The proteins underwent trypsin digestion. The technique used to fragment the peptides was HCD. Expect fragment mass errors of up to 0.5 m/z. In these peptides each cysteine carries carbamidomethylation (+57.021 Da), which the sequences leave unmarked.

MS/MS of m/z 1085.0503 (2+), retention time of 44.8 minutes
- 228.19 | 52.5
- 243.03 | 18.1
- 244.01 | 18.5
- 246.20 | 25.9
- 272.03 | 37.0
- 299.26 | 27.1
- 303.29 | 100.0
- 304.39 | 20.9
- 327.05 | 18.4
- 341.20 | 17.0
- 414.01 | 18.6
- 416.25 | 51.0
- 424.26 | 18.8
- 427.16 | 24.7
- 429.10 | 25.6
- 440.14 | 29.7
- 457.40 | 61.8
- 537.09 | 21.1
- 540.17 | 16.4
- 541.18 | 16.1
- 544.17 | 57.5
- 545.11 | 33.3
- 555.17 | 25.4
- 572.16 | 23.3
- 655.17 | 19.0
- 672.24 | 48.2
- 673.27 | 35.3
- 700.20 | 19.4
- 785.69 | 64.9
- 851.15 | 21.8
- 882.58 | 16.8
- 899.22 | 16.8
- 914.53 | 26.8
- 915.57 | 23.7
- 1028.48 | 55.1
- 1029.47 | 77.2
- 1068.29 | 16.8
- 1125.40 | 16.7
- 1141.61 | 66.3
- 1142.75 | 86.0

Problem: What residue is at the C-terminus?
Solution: R, arginine.

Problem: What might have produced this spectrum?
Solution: SALNADQQAELNELQQLGAR
Estimated confidence: confident

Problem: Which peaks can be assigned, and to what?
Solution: 246.20 -> y2, 303.29 -> y3, 416.25 -> y4, 544.17 -> y5, 672.24 -> y6, 785.69 -> y7, 914.53 -> y8, 1141.61 -> y10, 272.03 -> b3, 457.40 -> b5, 572.16 -> b6, 700.20 -> b7, 899.22 -> b9, 228.19 -> y2-H2O, 440.14 -> b5-NH3, 555.17 -> b6-NH3, 882.58 -> b9-NH3, 244.01 -> a3, 1028.48 -> y9 or b10

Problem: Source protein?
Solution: Polyketide synthase PksN (pksN, O31782), residues 3714 to 3733.